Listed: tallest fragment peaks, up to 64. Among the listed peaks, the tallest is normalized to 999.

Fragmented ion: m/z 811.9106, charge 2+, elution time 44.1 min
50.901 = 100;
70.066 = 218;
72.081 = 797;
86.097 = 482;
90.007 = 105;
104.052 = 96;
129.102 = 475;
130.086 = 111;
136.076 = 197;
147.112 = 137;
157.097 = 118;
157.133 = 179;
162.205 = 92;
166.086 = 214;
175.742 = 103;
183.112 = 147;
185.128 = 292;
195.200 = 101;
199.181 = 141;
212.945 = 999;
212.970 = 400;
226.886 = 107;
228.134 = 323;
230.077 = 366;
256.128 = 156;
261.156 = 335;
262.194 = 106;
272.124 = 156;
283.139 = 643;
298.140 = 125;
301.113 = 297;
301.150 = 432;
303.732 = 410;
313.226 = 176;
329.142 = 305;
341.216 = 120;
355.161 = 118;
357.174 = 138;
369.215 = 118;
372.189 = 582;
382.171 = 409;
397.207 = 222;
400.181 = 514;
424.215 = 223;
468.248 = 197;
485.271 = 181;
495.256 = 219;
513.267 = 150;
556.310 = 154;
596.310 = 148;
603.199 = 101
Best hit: GDGVAIATPTGSTAYNK
Confidence: 90%
Mods: none
Monoisotopic mass: 1621.7948 Da
Matched intensity: 54%
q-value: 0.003
Organism: Fructobacillus tropaeoli
Measured neutral mass: 1621.807 Da
Order not fixed by the main ion series: G1-G3, A7-S12
Assigned peaks:
50.901 = 100 "unassigned";
70.066 = 218 "immonium P";
72.081 = 797 "immonium V";
86.097 = 482 "immonium L/I";
90.007 = 105 "unassigned";
104.052 = 96 "unassigned";
129.102 = 475 "y1-H2O";
130.086 = 111 "y1-NH3";
136.076 = 197 "immonium Y";
147.112 = 137 "y1";
157.097 = 118 "unassigned";
157.133 = 179 "unassigned";
162.205 = 92 "unassigned";
166.086 = 214 "unassigned";
175.742 = 103 "unassigned";
183.112 = 147 "unassigned";
185.128 = 292 "unassigned";
195.200 = 101 "unassigned";
199.181 = 141 "unassigned";
212.945 = 999 "unassigned";
212.970 = 400 "unassigned";
226.886 = 107 "unassigned";
228.134 = 323 "internal-GVA";
230.077 = 366 "b3";
256.128 = 156 "internal-PTG";
261.156 = 335 "y2";
262.194 = 106 "unassigned";
272.124 = 156 "internal-DGV";
283.139 = 643 "unassigned";
298.140 = 125 "unassigned";
301.113 = 297 "unassigned";
301.150 = 432 "a4";
303.732 = 410 "unassigned";
313.226 = 176 "unassigned";
329.142 = 305 "b4";
341.216 = 120 "internal-GVAI";
355.161 = 118 "unassigned";
357.174 = 138 "unassigned";
369.215 = 118 "unassigned";
372.189 = 582 "a5";
382.171 = 409 "b5-H2O";
397.207 = 222 "unassigned";
400.181 = 514 "b5";
424.215 = 223 "y3";
468.248 = 197 "unassigned";
485.271 = 181 "a6";
495.256 = 219 "y4";
513.267 = 150 "b6";
556.310 = 154 "unassigned";
596.310 = 148 "y5";
603.199 = 101 "unassigned"

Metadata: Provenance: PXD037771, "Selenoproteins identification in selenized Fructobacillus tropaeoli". Biological source: Fructobacillus tropaeoli. Sample conditions: strain: CRL 2034; material: cell-free extract; medium: MRSf; time: 24 h growth; extract: size-exclusion chromatography selenium peak fraction, trypsin digest. enzyme=trypsin. Fragmentation was carried out by HCD, with Q Exactive HF as the instrument.